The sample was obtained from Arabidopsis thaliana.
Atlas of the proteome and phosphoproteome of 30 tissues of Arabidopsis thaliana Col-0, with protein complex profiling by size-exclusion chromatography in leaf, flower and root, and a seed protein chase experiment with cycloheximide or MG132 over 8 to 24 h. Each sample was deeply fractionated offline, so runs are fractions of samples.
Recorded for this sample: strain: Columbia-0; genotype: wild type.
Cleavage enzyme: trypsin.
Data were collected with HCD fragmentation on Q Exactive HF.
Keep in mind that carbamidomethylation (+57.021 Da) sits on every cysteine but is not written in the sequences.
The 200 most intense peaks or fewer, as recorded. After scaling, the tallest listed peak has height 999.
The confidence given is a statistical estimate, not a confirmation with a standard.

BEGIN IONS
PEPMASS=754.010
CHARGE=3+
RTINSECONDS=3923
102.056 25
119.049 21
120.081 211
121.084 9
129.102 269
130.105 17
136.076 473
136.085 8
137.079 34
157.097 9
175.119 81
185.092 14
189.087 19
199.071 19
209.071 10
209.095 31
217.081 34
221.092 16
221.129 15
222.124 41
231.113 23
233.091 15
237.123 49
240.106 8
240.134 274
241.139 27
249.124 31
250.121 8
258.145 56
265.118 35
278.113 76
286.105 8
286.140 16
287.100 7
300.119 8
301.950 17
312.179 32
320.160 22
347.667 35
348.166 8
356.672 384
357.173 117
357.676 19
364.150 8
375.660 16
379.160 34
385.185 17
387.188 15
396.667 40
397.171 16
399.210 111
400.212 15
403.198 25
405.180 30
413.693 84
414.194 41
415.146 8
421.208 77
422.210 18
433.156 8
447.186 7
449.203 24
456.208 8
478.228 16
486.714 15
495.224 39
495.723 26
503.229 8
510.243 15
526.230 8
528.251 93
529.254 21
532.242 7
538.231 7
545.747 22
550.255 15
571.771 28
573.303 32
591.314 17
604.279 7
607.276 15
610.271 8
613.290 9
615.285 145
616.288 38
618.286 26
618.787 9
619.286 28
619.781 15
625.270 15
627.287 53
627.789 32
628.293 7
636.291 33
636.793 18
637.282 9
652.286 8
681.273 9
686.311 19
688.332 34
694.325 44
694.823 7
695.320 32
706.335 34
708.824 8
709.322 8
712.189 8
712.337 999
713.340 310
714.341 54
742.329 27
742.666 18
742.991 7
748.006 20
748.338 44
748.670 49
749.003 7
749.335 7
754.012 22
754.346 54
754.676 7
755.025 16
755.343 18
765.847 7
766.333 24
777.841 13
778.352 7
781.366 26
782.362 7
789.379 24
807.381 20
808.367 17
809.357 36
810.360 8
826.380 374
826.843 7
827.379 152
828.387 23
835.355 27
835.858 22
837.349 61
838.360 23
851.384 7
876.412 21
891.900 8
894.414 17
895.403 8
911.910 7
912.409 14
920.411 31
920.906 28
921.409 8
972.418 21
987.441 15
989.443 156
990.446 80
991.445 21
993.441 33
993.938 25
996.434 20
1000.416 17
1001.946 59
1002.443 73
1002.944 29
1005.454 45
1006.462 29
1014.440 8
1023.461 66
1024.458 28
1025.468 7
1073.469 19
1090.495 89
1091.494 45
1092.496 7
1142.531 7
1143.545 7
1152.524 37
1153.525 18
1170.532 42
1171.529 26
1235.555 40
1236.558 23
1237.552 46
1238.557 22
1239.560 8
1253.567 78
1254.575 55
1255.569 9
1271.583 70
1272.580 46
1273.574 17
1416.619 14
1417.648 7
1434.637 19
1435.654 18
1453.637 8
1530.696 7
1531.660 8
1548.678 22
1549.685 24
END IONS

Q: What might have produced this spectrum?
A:
1. EKYGLDTSEFTYNPSESHR | 99%

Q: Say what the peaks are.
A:
y1 175.119
y2 312.179
y3 399.210
y4 528.251
y5 615.285
y6 712.337
y6++ 356.672
y7 826.380
y7++ 413.693
y8 989.443
y8++ 495.224
y9 1090.495
y9++ 545.747
y10 1237.552
y10++ 619.286
y12 1453.637
y13++ 777.841
y14++ 835.355
y15++ 891.900
y16++ 920.411
y17++ 1001.946
b2 258.145
b3 421.208
b4 478.228
b5 591.314
b6 706.335
b7 807.381
b8 894.414
b9 1023.461
b10 1170.532
b11 1271.583
b11++ 636.291
b12 1434.637
b13 1548.678
y4-H2O 510.243
y6-H2O 694.325
y6-NH3 695.320
y6-H2O++ 347.667
y7-H2O 808.367
y7-NH3 809.357
y7-NH3++ 405.180
y8-NH3 972.418
y8-NH3++ 486.714
y9-NH3 1073.469
y10-H2O++ 610.271
y14-NH3++ 826.843
y16-NH3++ 911.910
y17-NH3++ 993.441
b2-H2O 240.134
b3-H2O 403.198
b5-H2O 573.303
b6-H2O 688.332
b7-H2O 789.379
b8-H2O 876.412
b9-H2O 1005.454
b9-H2O++ 503.229
b10-H2O 1152.524
b11-H2O 1253.567
b11-H2O++ 627.287
b12-H2O 1416.619
b12-H2O++ 708.824
b12-NH3++ 709.322
b13-H2O 1530.696
b13-NH3 1531.660
b13-H2O++ 765.847
b13-NH3++ 766.333
a1 102.056
a10 1142.531
prec-H2O+++ 748.006
prec-NH3+++ 748.338
prec+++ 754.012
internal PS-CO 157.097
internal PS 185.092
internal TS 189.087
internal DT-H2O 199.071
internal DT 217.081
internal YG 221.092
internal FT-CO 221.129
internal FT-H2O 231.113
internal TY-CO 237.123
internal FT 249.124
internal YN-CO 250.121
internal TY 265.118
internal YN 278.113
internal GLD 286.140
internal SEF 364.150
internal TYN 379.160
internal GLDT 387.188
internal DTSE 433.156
internal YGLD 449.203
internal FTYN 526.230
imm(F) 120.081
imm(Y) 136.076
imm(F) isotope 121.084
imm(Y) isotope 137.079
b2-H2O isotope 241.139
y6-H2O++ isotope 348.166
y6++ isotope 357.173
y6++ 2nd isotope 357.676
y3 isotope 400.212
y7++ isotope 414.194
b3 isotope 422.210
y8++ isotope 495.723
y4 isotope 529.254
y5 isotope 616.288
b11-H2O++ isotope 627.789
b11-H2O++ 2nd isotope 628.293
b11++ isotope 636.793
y6 isotope 713.340
y6 2nd isotope 714.341
prec-NH3+++ isotope 748.670
prec-NH3+++ 2nd isotope 749.003
prec-NH3+++ 3rd isotope 749.335
prec+++ isotope 754.346
prec+++ 2nd isotope 754.676
y7-NH3 isotope 810.360
y7 isotope 827.379
y7 2nd isotope 828.387
y14++ isotope 835.858
y16-NH3++ isotope 912.409
y16++ isotope 920.906
y16++ 2nd isotope 921.409
y8 isotope 990.446
y8 2nd isotope 991.445
y17-NH3++ isotope 993.938
y17++ isotope 1002.443
y17++ 2nd isotope 1002.944
b9-H2O isotope 1006.462
b9 isotope 1024.458
b9 2nd isotope 1025.468
y9 isotope 1091.494
y9 2nd isotope 1092.496
b10-H2O isotope 1153.525
b10 isotope 1171.529
y10 isotope 1238.557
y10 2nd isotope 1239.560
b11-H2O isotope 1254.575
b11-H2O 2nd isotope 1255.569
b11 isotope 1272.580
b11 2nd isotope 1273.574
b13 isotope 1549.685

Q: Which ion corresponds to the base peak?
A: m/z 712.337, ion y6, the last 6 residues (PSESHR), charge 1+.

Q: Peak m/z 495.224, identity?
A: m/z 495.224 = y8++; the last 8 residues (YNPSESHR), charge 2+.

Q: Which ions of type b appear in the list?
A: b2, b3, b4, b5, b6, b7, b8, b9, b10, b11, b12 and b13.

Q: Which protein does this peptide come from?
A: Tobamovirus multiplication protein 2A (TOM2A, Q9C5W7), residues 244 to 262 (not unique: other genes encoding it, 2).